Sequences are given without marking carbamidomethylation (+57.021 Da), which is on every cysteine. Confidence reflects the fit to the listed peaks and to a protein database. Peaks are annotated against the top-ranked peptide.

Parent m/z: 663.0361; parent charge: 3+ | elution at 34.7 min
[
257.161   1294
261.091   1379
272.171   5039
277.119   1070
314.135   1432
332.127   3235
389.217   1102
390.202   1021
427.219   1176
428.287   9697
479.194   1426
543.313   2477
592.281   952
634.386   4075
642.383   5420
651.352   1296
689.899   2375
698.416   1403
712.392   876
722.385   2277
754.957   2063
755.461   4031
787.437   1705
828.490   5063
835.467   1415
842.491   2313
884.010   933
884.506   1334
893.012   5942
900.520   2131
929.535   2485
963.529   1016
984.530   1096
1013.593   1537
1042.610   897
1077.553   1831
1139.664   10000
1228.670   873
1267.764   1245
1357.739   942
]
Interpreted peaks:
428.287,y_4
543.313,y_5 +D
642.383,y_6 +V
755.461,y_7 +L
842.491,y_8 +S
929.535,y_9 +S
1042.610,y_10 +L
1139.664,y_11 +P
1267.764,y_12 +K
634.386,y_12^2+
698.416,y_13^2+ +Q
754.957,y_14^2+ +L
828.490,y_15^2+ +F
893.012,y_16^2+ +E
332.127,b_3 +AME
479.194,b_4 +F
592.281,b_5 +L
689.899,y_13-NH3^2+
884.010,y_16-H2O^2+
884.506,y_16-NH3^2+
257.161,int QK
261.091,int ME
277.119,int EF
389.217,int FLQ
390.202,int EFL
First choice: AMEFLQKPLSSLVDPIAK
Probability: 99%
Modified residues: none | Monoisotopic mass: 1986.0860 Da | Precursor mass error: +0.2 ppm | Matched intensity: 75% | Residues the ladder does not order: A1-M2, P15-K18

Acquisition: Sample: Myxococcus xanthus. The sample: material: cells; treatment: biotin 100 µM and cephalexin 35 µg/ml; time: 4 h; medium: 1% CTT liquid medium; extract: streptavidin enrichment of biotinylated proteins, on-bead tryptic digest. The protease used was trypsin. For these measurements the instrument was Orbitrap Exploris 480 and fragmentation was done by HCD.